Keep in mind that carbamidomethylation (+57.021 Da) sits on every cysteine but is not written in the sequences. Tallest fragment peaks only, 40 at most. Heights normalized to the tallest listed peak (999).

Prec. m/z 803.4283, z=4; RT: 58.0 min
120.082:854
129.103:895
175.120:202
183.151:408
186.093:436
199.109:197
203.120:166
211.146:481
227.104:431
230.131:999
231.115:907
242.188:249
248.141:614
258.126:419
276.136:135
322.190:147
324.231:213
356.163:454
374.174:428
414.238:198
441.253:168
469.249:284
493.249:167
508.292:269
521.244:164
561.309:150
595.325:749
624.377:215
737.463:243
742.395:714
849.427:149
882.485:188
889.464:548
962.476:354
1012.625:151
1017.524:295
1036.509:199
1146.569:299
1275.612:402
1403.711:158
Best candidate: QFPLLKGDIKFPEFFKEEQFFSSVFR
Confidence: 0.99
Modifications: none
Elemental formula: C157H224N34O39
Calculated monoisotopic mass: 3209.6590 Da
Precursor mass error: +7.8 ppm
Matched intensity: 71%
Protein: tRNA wybutosine-synthesizing protein 5 (TYW5, A2RUC4)
Position in protein: 124-149
Organism: Homo sapiens
Precursor neutral mass: 3209.684 Da
Matched peaks: F immonium (120.082); y1 (175.120); PL-CO internal (183.151); PE-CO internal (199.109); PL internal (211.146); PE internal (227.104); LK internal (242.188); a2 (248.141); b2-H2O (258.126); b2 (276.136); y2 (322.190); PLL internal (324.231); b3-NH3 (356.163); FPE internal (374.174); LKGD internal (414.238); b8-H2O++ (441.253); b4-NH3 (469.249); y4 (508.292); FPEF internal (521.244); y5 (595.325); PLLKGD internal (624.377); y6 (742.395); y13++ (849.427); b8-NH3 (882.485); y7 (889.464); y15++ (962.476); y8 (1017.524); y9 (1146.569); y10 (1275.612); y11 (1403.711)

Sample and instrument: The biological source of the sample is Homo sapiens. Cleaved with trypsin. Ion dissociation was performed by HCD.